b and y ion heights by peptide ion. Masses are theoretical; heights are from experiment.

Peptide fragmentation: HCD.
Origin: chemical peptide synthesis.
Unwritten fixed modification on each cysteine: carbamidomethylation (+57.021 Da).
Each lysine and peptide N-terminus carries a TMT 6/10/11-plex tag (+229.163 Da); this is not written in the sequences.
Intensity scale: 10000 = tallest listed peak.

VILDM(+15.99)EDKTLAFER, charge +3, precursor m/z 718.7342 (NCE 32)
547.332   10000 y7^2
670.434   7500 b4
175.119   6250 y1
329.239   3750 b1
742.884   3750 y10^2
442.323   2500 b2
604.845   2500 y8^2
990.542   2500 b13^2
555.407   1250 b3
852.486   1250 b11^2
913.482   1250 y13^2

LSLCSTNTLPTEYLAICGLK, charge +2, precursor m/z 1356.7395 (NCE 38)
706.412   10000 y4
376.276   8599 y1
1106.571   6299 b8
430.286   6001 b2
546.381   6001 y3
1005.524   4900 b7
1219.655   4900 b9
343.254   4800 b1
819.496   4600 y5
890.533   4600 y6
703.401   4099 b4
1493.823   3799 y11
543.370   3401 b3
891.481   3101 b6
790.433   2200 b5
489.360   1801 y2
1003.617   1801 y7
1166.681   1700 y8
1606.908   500 y12
1707.955   500 y13

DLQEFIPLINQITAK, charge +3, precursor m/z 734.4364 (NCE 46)
715.382   10000 b4
862.451   6499 b5
548.361   5200 y3
586.340   4199 b3
376.276   3301 y1
447.313   2500 y2
345.197   2300 b1
975.535   2200 b6
458.281   2100 b2
661.445   1600 y4
903.546   500 y6
789.503   200 y5
1185.672   200 b8
1072.588   100 b7

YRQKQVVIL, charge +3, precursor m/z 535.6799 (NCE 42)
581.858   10000 b5^2
631.393   9854 b6^2
517.829   4119 b4^2
680.927   4119 b7^2
393.234   2500 b1
245.186   2206 y2
132.102   1765 y1
549.335   1765 b2
275.171   1177 b2^2

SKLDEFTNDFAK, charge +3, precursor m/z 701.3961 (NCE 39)
451.789   10000 b4^2
516.310   3701 b5^2
594.381   3601 y3
754.904   3401 b9^2
376.276   3301 y1
447.313   3301 y2
589.845   1801 b6^2
709.408   1400 y4
823.451   1100 y5
640.369   1000 b7^2
924.499   800 y6
697.390   700 b8^2
902.571   700 b4
337.734   600 b2^2
394.276   600 b3^2
317.202   400 b1
1200.610   400 y8
828.438   300 b10^2
1031.614   300 b5
1071.567   300 y7
863.956   200 b11^2
1178.682   200 b6
787.544   100 b3
893.493   100 y11^2
1315.637   100 y9

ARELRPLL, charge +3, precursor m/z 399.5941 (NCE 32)
132.102   10000 y1
229.158   10000 b2^2
350.221   7646 b4^2
293.679   5293 b3^2
498.340   2942 y4
428.272   2354 b5^2
611.424   2354 y5
301.207   1765 b1
245.186   1177 y2
740.466   1177 y6

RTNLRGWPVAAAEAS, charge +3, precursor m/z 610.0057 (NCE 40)
726.425   10000 b11^2
690.907   8301 b10^2
761.944   5000 b12^2
826.465   4399 b13^2
655.388   3799 b9^2
106.050   3301 y1
177.087   2600 y2
605.854   900 b8^2
386.271   800 b1
557.328   800 b7^2
435.777   600 b5^2
464.288   300 b6^2
601.362   300 b3
306.130   100 y3

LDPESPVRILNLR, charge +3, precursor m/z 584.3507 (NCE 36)
647.385   10000 y11^2
458.281   6499 b2
534.338   4399 y9^2
684.377   1700 b4
175.119   1500 y1
732.425   1200 b11^2
628.414   700 y5
771.409   700 b5
343.254   600 b1
515.330   400 y4
555.334   400 b3
562.319   400 b8^2
788.967   400 b12^2
490.822   300 y8^2
288.203   200 y2
402.246   200 y3
618.861   200 b9^2
675.403   200 b10^2
704.899   200 y12^2

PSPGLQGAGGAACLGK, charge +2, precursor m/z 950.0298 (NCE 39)
376.276   10000 y1
414.255   8501 b2
433.297   4900 y2
777.449   4600 y5
1090.588   2900 y10
962.529   2800 y8
706.412   2600 y4
546.381   2500 y3
681.413   2400 b5
568.329   2100 b4
809.472   2100 b6
937.530   1300 b8
866.493   1200 b7
1033.566   1100 y9
1122.610   1100 b11
1485.805   1100 y14
848.486   1000 y6
905.508   1000 y7
1051.573   1000 b10
1193.648   800 b12
994.552   700 b9
1218.646   700 y11
1353.678   700 b13
743.406   500 y14^2
1331.730   500 y12
1388.752   500 y13
1523.784   400 b15
511.308   300 b3

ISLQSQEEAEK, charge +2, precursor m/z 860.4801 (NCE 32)
343.254   10000 b1
1377.706   9600 y10
376.276   8901 y1
1049.531   7798 y7
671.429   7402 b4
430.286   6499 b2
576.355   5698 y3
543.370   5098 b3
1177.590   4700 y8
705.398   4199 y4
1144.605   4199 b8
505.318   3701 y2
834.441   3601 y5
1015.562   3501 b7
1344.684   3401 b10
758.461   2600 b5
1290.674   2500 y9
1215.642   2400 b9
962.499   2300 y6
886.520   2100 b6

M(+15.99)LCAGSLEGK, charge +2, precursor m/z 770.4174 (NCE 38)
433.297   10000 y2
562.340   4199 y3
819.477   3601 y6
890.514   3301 y7
376.276   2800 y1
377.206   2600 b1
675.424   2100 y4
1050.545   2100 y8
762.456   1801 y5
1163.629   1801 y9
490.290   700 b2
650.320   600 b3
721.357   300 b4
778.379   300 b5
865.411   200 b6
1107.538   200 b8

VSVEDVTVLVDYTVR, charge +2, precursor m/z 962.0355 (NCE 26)
538.298   10000 y4
1385.773   7998 b11
329.239   6001 b1
759.409   6001 b5
1164.662   6001 y10
1594.832   3999 y14
175.119   2000 y1
1058.593   2000 b8
1171.677   2000 b9
1408.732   2000 y12

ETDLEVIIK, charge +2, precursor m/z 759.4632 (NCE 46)
575.287   10000 b3
817.414   6802 b5
359.213   3501 b1
376.276   3000 y1
688.371   2600 b4
489.360   1801 y2
916.482   1500 b6
460.260   1000 b2
602.444   800 y3
1029.567   500 b7
701.512   400 y4